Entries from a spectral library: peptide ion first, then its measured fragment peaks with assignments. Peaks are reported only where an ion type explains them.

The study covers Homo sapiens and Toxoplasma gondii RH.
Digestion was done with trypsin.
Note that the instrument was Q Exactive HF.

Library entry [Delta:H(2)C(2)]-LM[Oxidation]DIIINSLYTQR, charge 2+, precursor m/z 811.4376
136.076	2	imm(Y)
175.119	3	y1
201.124	2	SL internal
229.119	1	DI internal
259.148	4	a2
269.132	2	b2-H2O
287.142	3	b2
315.167	1	INS internal
384.154	1	b3-H2O
386.212	1	y3-H2O
402.169	45	b3
404.227	4	y3
487.259	4	a4
515.255	12	b4
567.293	7	y4
628.333	3	b5
767.403	6	y6
864.429	7	y7-NH3
881.449	60	y7
977.504	11	y8-NH3
994.533	100	y8
1090.588	16	y9-NH3
1107.621	95	y9
1220.711	13	y10
1335.728	37	y11
ID confidence: very likely